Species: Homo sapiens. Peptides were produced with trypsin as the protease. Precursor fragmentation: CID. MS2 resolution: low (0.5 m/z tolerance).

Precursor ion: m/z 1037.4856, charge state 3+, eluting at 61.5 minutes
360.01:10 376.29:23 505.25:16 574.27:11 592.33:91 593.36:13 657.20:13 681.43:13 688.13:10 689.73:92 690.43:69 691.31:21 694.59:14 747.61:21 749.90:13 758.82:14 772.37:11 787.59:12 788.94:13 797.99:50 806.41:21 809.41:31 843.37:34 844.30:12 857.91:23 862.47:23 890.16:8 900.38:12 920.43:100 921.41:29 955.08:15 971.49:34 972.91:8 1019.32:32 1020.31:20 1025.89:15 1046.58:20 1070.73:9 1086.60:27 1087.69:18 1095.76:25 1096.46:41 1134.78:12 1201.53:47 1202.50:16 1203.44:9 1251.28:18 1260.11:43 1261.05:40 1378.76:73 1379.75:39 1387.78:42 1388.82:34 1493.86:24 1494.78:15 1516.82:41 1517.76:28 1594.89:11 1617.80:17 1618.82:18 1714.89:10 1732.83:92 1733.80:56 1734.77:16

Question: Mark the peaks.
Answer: {"y1": 376.29, "y2": 505.25, "y3": 592.33, "y5": 806.41, "y6": 920.43, "y7": 1019.32, "y10": 1378.76, "y11": 1493.86, "y11(2+)": 747.61, "y12": 1594.89, "y12(2+)": 797.99, "y13(2+)": 862.47, "y16(2+)": 1070.73, "y18(2+)": 1134.78, "b4": 657.20, "b5": 772.37, "b6": 843.37, "b7": 900.38, "b8": 971.49, "b9": 1086.60, "b10": 1201.53, "b11": 1387.78, "b11(2+)": 694.59, "b12": 1516.82, "b12(2+)": 758.82, "b13": 1617.80, "b13(2+)": 809.41, "b14": 1732.83, "b16(2+)": 972.91, "b17(2+)": 1046.58, "b18(2+)": 1096.46, "b21(2+)": 1260.11, "y3-18": 574.27, "y12-18(2+)": 788.94, "b12-18(2+)": 749.90, "b14-18(2+)": 857.91, "b21-18(2+)": 1251.28, "y3 13C": 593.36, "b6 13C": 844.30, "y6 13C": 921.41, "y7 13C": 1020.31, "b9 13C": 1087.69, "b10 13C": 1202.50, "y10 13C": 1379.75, "b11 13C": 1388.82, "y11 13C": 1494.78, "b12 13C": 1517.76, "b13 13C": 1618.82, "b14 13C": 1733.80}

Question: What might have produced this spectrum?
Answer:
1) [TMT6plex]-IAQDDAGADDWETDPDFVNDVSEK[TMT6plex] - 0.99

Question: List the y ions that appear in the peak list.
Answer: y1, y2, y3, y5, y6, y7, y10, y11, y12, y13, y16 and y18.

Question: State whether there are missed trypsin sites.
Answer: The peptide contains none.

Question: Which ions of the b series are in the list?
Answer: b4, b5, b6, b7, b8, b9, b10, b11, b12, b13, b14, b16, b17, b18 and b21.

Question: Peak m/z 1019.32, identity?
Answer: What appears at m/z 1019.32 is y7, namely the last 7 residues (VNDVSEK), charge 1+.